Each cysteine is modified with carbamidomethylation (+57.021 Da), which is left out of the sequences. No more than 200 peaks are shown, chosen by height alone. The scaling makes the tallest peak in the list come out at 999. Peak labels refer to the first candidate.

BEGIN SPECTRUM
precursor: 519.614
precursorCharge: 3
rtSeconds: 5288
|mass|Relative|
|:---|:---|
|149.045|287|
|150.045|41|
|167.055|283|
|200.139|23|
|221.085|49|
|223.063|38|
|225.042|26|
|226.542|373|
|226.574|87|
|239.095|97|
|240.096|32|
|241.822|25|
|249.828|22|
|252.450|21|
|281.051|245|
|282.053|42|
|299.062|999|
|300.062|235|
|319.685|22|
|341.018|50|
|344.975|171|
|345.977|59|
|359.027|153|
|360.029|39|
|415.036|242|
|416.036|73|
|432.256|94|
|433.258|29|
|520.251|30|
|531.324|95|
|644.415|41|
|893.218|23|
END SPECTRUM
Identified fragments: 432.26 y4 | 531.32 y5 | 644.42 y6 | 200.14 a2 | 433.26 y4 13C
Potential peptides:
- NLQEAEEVLVGSLR | 60%

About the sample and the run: The sample derives from Fervidobacterium pennivorans DSM 9078. Experimental condition: strain: DSM 9078; genome: CP003260. Protein digestion was performed with trypsin. Data acquired on Orbitrap Exploris 480.